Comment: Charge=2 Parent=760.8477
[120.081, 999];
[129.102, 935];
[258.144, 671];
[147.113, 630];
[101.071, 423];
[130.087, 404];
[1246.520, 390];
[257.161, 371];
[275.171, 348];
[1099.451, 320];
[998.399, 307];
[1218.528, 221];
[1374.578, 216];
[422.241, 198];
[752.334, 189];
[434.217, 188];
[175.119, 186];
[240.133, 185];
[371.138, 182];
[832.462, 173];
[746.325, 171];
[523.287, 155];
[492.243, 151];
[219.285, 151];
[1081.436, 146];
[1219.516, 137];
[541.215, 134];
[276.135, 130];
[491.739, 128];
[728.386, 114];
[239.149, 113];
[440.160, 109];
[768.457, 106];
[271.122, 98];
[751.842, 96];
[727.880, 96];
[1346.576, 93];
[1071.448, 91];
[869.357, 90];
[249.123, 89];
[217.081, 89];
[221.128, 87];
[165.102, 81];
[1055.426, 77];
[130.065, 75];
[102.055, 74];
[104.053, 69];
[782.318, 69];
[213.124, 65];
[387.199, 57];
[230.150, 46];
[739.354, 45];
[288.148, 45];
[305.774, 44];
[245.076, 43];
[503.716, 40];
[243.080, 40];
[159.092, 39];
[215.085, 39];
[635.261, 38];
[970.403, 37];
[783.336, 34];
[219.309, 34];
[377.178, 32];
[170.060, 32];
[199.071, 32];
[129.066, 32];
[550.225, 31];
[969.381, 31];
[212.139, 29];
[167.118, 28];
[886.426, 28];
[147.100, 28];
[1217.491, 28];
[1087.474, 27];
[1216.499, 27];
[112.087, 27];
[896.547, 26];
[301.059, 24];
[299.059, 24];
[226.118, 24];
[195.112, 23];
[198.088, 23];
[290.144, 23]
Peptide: MREW(+31.99)FSETFQK
Reliability: 0.90
Modified residues: dioxidation on W4; Mass error: +2.8 ppm; Bonds covered: 8 of 10; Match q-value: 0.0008; From protein: Apolipoprotein C-I (APOC1, P02654); Location: 64-74; Measured neutral mass: 1519.681 Da; Order not shown by the fragments: M1-R2, E3-W4
Interpreted peaks:
120.081,F immonium
129.102,y1-H2O
258.144,y2-NH3
147.113,y1
101.071,Q immonium
130.087,y1-NH3
1246.520,b9
257.161,y2-H2O
275.171,y2
1099.451,b8
998.399,b7
1218.528,a9
1374.578,b10
422.241,y3
752.334,p-NH3++
523.287,y4
1081.436,b8-H2O
541.215,b8-H2O++
276.135,int. FQ
271.122,b2-NH3
751.842,p-H2O++
1346.576,a10
869.357,b6
249.123,int. TF
217.081,int. SE
221.128,int. TF-CO
102.055,E immonium
104.053,M immonium
782.318,b5
739.354,y6
288.148,b2
159.092,W immonium
635.261,b4
970.403,a7
377.178,int. TFQ
199.071,int. SE-H2O
550.225,b8++
886.426,y7
1087.474,y8-NH3
1216.499,y9-NH3
112.087,R-NH3 immonium

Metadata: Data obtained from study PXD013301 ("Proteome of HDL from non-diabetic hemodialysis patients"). Material from Homo sapiens was analysed. The digest was prepared with trypsin. Spectrometer: Q Exactive.